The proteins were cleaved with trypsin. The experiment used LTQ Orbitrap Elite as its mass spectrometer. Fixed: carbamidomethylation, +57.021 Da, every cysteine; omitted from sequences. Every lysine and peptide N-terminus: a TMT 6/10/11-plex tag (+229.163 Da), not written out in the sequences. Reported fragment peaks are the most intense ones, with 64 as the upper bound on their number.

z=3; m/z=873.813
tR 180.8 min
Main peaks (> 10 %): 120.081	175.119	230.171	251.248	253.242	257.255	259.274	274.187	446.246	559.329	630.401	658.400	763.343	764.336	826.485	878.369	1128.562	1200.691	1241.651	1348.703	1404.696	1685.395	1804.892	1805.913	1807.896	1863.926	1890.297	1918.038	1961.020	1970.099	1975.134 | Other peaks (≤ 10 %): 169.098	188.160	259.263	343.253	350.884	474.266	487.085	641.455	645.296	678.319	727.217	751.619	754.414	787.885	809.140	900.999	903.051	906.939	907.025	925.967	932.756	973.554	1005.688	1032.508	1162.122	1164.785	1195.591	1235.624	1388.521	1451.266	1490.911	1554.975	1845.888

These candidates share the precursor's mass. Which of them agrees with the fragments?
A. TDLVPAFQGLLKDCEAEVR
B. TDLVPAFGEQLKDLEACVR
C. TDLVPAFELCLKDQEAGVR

Candidate A, TDLVPAFQGLLKDCEAEVR. Matching the b and y ions to the spectrum gives 12 for A, 7 for B and 7 for C.

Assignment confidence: 99%
Fragment ions: 120.081 imm F, 175.119 y1, 230.171 cleaved tag, 274.187 y2, 446.246 b2, 474.266 y4, 559.329 b3, 630.401 a4, 641.455 internal GLLK, 658.400 b4, 763.343 y6, 826.485 b6, 878.369 y7, 973.554 b7, 1235.624 y8, 1348.703 y9